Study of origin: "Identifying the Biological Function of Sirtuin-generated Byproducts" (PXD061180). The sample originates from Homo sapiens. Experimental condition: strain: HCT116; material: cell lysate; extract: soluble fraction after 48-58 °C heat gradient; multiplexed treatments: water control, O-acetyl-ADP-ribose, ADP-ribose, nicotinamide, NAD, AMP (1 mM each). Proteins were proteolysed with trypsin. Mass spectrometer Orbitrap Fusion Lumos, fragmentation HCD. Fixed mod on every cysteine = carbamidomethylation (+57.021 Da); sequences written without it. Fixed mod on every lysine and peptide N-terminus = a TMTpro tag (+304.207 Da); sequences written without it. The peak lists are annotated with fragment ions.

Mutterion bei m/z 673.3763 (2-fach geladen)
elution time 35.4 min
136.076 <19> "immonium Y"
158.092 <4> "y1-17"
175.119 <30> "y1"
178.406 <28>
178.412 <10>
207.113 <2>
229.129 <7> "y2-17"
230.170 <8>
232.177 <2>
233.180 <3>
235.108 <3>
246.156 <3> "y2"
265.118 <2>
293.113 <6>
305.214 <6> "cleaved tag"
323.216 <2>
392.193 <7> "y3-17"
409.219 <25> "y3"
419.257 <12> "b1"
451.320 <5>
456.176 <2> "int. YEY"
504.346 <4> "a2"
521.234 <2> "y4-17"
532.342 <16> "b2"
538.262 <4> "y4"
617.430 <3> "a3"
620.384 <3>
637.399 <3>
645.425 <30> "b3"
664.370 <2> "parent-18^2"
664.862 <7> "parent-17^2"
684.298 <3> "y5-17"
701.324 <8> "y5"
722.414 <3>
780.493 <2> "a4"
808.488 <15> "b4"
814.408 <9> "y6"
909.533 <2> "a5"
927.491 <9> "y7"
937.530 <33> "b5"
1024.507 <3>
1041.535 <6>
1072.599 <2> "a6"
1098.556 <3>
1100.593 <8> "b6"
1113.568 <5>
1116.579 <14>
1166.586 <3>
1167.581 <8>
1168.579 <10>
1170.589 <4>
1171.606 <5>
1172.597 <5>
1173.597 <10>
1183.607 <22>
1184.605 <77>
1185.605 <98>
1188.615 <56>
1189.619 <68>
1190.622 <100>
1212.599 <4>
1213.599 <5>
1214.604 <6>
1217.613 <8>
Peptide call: NLLYEYAR
P(correct): 0.99
Lower-ranked matches: none found
PTMs: only the fixed ones; Molecular formula: C56[13C]7H97N13[15N]2O17; Calculated monoisotopic mass: 1344.7362 Da; Mass error: +1.3 ppm; Intensity explained: 31%; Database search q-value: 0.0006; Stretches of unproven order: none